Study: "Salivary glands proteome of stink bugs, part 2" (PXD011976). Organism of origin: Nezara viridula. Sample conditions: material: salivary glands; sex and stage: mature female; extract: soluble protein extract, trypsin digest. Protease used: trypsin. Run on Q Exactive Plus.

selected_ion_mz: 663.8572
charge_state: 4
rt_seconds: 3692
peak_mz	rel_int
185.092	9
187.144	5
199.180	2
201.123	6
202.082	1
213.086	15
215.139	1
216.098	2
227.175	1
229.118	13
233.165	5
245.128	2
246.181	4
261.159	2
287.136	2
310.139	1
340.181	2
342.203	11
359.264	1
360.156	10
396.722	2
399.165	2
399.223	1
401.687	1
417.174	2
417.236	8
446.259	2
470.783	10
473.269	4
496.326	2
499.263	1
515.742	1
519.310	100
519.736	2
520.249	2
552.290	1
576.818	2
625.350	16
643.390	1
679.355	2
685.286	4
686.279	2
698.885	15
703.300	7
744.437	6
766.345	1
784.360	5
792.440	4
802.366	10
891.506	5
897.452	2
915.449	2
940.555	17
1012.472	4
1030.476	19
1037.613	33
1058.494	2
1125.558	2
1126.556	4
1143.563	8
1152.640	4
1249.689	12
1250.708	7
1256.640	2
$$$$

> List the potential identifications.
1. GGSSQSQAVLDLLFPDPPVTFHLVK 0.99

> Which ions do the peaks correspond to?
  246.181 y2
  359.264 y3
  496.326 y4
  643.390 y5
  215.139 y5^3+
  744.437 y6
  940.555 y8
  470.783 y8^2+
  1037.613 y9
  519.310 y9^2+
  1152.640 y10
  576.818 y10^2+
  1249.689 y11
  625.350 y11^2+
  417.236 y11^3+
  698.885 y12^2+
  202.082 b3
  417.174 b5
  703.300 b8
  802.366 b9
  915.449 b10
  1030.476 b11
  1143.563 b12
  1256.640 b13
  399.165 b5-H2O
  685.286 b8-H2O
  686.279 b8-NH3
  784.360 b9-H2O
  1012.472 b11-H2O
  1125.558 b12-H2O
  185.092 internal PD-CO
  199.180 internal LL-CO
  201.123 internal VT
  213.086 internal PD
  216.098 internal SQ
  227.175 internal LL
  229.118 internal LD
  233.165 internal LF-CO
  245.128 internal FP
  261.159 internal LF
  287.136 internal SQA
  310.139 internal PDP
  342.203 internal LDL
  360.156 internal FPD
  399.223 internal AVLD
  499.263 internal TFHL
  679.355 internal PPVTFH